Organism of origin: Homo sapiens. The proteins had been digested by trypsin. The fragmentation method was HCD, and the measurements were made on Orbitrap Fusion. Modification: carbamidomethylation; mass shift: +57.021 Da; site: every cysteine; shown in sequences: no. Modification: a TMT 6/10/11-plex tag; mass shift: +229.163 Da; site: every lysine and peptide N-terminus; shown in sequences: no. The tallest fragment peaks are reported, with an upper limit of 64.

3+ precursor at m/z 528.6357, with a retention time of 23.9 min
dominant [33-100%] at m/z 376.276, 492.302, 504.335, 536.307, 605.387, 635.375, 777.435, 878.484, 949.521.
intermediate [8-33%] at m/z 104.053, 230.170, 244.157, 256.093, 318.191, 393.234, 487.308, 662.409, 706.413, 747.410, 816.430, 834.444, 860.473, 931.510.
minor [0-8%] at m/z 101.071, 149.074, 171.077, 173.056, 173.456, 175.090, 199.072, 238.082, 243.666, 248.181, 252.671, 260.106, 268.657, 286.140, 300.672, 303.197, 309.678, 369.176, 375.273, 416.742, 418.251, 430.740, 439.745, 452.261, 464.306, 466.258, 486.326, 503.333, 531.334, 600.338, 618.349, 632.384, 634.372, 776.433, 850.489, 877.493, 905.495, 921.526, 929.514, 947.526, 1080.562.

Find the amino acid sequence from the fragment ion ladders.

Converting the precursor at m/z 528.6357 (3+) to neutral mass gives 1582.885 Da.

y-ion series, C-terminus onward, starting at 19.018 (water plus a proton):
y1 376.276: +357.258 = K(+229.16)
y2 504.335: +128.059 = Q
y3 635.375: +131.040 = M
y4 706.413: +71.038 = A
From the last y ion to the whole peptide (MH+): 877.48 = a stretch of undetermined residues

Take a proton (1.007) as the start and read the b series from the N-terminus:
b1 393.234: +392.227 = Y with the terminal +229.16
b2 492.302: +99.068 = V
b3 605.387: +113.085 = L/I
b4 662.409: +57.022 = G
b5 777.435: +115.026 = D
b6 878.484: +101.049 = T
b7 949.521: +71.037 = A
b8 1080.562: +131.041 = M
Step from the last b ion to MH+ less water: 485.32 = a mass that would fit K(+229.16) + Q

Assigned peptide YVLGDTAMQK, theoretical mass 1582.879 Da. Caveat: nothing in these steps tells L from I.

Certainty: 99%
Matched peaks: y1 376.276, y2 504.335, y2^2+ 252.671, y3 635.375, y3^2+ 318.191, y4 706.413, b1 393.234, b2 492.302, b3 605.387, b4 662.409, b5 777.435, b6 878.484, b7 949.521, b8 1080.562, y2-H2O 486.326, y2-NH3 487.308, y2-NH3^2+ 244.157, y3-NH3 618.349, y3-NH3^2+ 309.678, b6-H2O 860.473, b7-H2O 931.510, a2 464.306, a6 850.489, a7 921.526, internal GD 173.056, internal MQ 260.106, internal LGD 286.140, Imm-Q 101.071, Imm-M 104.053, tag ion 230.170
Another precursor seems to contribute: STLTDSLVCK/3 at m/z 527.97, with b2 418.251, b3 531.334, y2 536.307, b4 632.384, b5 747.410, b6 834.444, b7 947.526